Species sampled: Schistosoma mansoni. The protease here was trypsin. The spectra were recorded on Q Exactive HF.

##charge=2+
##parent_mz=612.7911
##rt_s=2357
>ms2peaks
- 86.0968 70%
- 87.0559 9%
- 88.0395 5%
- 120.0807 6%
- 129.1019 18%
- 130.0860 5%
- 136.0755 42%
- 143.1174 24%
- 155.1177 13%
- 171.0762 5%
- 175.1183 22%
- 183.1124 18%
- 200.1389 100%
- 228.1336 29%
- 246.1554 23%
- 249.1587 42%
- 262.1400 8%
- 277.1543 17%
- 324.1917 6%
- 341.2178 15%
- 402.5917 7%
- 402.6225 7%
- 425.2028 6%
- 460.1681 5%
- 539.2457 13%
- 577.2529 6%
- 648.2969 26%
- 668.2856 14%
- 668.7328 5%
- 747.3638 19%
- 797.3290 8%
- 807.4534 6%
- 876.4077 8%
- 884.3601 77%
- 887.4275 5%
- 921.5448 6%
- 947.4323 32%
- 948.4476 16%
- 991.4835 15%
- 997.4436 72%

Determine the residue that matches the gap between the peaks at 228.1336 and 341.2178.
Gap of 113.0842 observed, consistent with residue mass 113.0841 for leucine or isoleucine (L/I).

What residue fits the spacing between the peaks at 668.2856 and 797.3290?
Observed difference: 129.0434. Matching residue: glutamate (E). Residue mass: 129.0426.

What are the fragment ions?
262.1400 -> y2, 425.2028 -> y3, 539.2457 -> y4, 668.2856 -> y5, 797.3290 -> y6, 884.3601 -> y7, 997.4436 -> y8, 228.1336 -> b2, 341.2178 -> b3, 129.1019 -> y1-H2O, 130.0860 -> y1-NH3, 324.1917 -> b3-NH3, 87.0559 -> a1, 200.1389 -> a2, 460.1681 -> int. SEEN, 86.0968 -> Imm-L/I, 88.0395 -> Imm-D, 136.0755 -> Imm-Y

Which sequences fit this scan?
1. NLLSEENYDK, almost certain, 99%